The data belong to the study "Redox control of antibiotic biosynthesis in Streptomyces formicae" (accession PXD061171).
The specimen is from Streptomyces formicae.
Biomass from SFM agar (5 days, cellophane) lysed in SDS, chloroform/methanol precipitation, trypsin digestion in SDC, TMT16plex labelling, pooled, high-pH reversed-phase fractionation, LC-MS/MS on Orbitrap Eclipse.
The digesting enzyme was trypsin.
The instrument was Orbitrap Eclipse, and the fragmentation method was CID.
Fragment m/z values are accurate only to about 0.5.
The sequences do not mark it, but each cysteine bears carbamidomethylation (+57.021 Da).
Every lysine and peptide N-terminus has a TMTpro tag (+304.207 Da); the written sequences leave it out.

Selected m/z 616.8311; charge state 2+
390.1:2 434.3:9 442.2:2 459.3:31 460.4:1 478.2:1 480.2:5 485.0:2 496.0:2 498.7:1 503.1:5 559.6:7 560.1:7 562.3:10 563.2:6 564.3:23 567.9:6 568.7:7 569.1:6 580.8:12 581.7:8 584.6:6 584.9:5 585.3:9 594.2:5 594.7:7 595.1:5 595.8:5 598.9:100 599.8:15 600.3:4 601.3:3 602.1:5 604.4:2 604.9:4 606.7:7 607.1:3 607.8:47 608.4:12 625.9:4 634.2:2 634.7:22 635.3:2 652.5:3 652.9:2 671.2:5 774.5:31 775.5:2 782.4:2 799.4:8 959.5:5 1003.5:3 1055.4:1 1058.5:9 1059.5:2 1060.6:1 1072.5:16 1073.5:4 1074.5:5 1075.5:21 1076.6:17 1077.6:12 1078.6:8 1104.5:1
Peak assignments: y4 459.3; y7 799.4; b1 434.3; b2 562.3; b4 774.5; b6 959.5; b7 1058.5; y7-NH3 782.4; p-H2O²⁺ 607.8; y4 13C 460.4; b4 13C 775.5; b7 13C 1059.5
Match: EQPDNAVR
Conf.: 0.99
Alternatives: none
Elemental formula: C45[13C]7H86N14[15N]2O18; Calculated mass: 1231.6482 Da; Error: -0.4 ppm; Explained intensity: 27%; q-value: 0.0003; Protein match: Uncharacterized protein (KY5_4970, A0A291QEJ6); Protein positions: 376-383; Organism: Streptomyces formicae; Order taken from the database: P3-D4, N5-A6